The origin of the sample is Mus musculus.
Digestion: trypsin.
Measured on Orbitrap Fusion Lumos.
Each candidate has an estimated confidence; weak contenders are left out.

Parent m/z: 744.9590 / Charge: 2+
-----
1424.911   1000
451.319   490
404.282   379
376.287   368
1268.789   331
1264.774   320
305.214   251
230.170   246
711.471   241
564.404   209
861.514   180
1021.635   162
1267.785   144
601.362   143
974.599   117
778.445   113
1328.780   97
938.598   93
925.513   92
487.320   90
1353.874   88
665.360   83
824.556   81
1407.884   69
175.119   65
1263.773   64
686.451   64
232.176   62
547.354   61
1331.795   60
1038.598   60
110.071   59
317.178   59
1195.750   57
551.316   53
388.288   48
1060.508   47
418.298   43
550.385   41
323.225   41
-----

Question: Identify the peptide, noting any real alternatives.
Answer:
- (+304.21)-VM(+15.99)NIFLK(+304.21), probability 0.99

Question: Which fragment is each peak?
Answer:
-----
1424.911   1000 unassigned
451.319   490 y(1)
404.282   379 b(1)
376.287   368 a(1)
1268.789   331 unassigned
1264.774   320 unassigned
305.214   251 cleaved tag
230.170   246 unassigned
711.471   241 y(3)
564.404   209 y(2)
861.514   180 b(5)-CH4SO
1021.635   162 y(6)-CH4SO
1267.785   144 unassigned
601.362   143 b(3)-CH4SO
974.599   117 b(6)-CH4SO
778.445   113 b(4)
1328.780   97 unassigned
938.598   93 y(5)
925.513   92 b(5)
487.320   90 b(2)-CH4SO
1353.874   88 unassigned
665.360   83 b(3)
824.556   81 y(4)
1407.884   69 unassigned
175.119   65 unassigned
1263.773   64 unassigned
686.451   64 unassigned
232.176   62 unassigned
547.354   61 unassigned
1331.795   60 unassigned
1038.598   60 b(6)
110.071   59 unassigned
317.178   59 unassigned
1195.750   57 unassigned
551.316   53 b(2)
388.288   48 unassigned
1060.508   47 unassigned
418.298   43 unassigned
550.385   41 unassigned
323.225   41 unassigned
-----

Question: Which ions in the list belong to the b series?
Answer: b1, b2, b3, b4, b5 and b6.

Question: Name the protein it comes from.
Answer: Complement C3 (C3, P01027), residues 790 to 796.